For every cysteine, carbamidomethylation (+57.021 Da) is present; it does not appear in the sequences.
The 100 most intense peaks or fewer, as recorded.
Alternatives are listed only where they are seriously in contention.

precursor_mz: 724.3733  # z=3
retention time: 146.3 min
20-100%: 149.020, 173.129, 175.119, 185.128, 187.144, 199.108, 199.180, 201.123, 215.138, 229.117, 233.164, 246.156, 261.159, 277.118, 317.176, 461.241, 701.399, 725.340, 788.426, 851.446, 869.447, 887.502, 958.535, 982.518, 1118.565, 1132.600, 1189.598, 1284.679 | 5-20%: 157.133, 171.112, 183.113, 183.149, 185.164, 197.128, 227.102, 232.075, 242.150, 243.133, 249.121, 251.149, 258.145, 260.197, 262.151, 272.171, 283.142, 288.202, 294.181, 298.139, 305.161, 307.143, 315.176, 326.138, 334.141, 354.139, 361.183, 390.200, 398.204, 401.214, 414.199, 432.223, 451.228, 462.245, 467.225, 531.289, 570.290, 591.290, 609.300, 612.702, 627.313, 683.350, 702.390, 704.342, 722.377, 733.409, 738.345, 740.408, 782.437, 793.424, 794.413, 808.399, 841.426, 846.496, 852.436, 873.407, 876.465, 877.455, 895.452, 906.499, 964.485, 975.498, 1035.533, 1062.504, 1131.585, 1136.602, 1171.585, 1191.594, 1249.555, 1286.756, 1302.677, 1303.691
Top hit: IFEVDKHIACAVSGLVADAR (strong, 90%)
Modifications: only the fixed ones
Molecular formula: C95H155N27O29S
Error: -10.3 ppm
Explained intensity: 40%
Protein: Proteasome subunit alpha type (A0A3Q0KE53)
Position in protein: 67-86
Taxon: Schistosoma mansoni
Precursor neutral mass: 2170.098 Da
Order not fixed by the main ion series: I1-F2, V4-H7, G14-L15
Assigned peaks: 175.119 [y1], 233.164 [a2], 246.156 [y2], 258.145 [int AVS], 261.159 [b2], 361.183 [y3], 390.200 [b3], 432.223 [y4], 531.289 [y5], 683.350 [b12-18(2+)], 701.399 [y7], 788.426 [y8], 851.446 [b7-18], 852.436 [b7-17], 869.447 [b7], 887.502 [y9], 958.535 [y10], 982.518 [b8], 1118.565 [y11], 1171.585 [y12-18], 1189.598 [y12], 1284.679 [y13-18], 1302.677 [y13], 1303.691 [y13 M+1]

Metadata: Sampled organism(s): Schistosoma mansoni. Sample details: material: male head; time: adult, 45 days after mouse infection; sex: male. Proteins were cut into peptides with trypsin.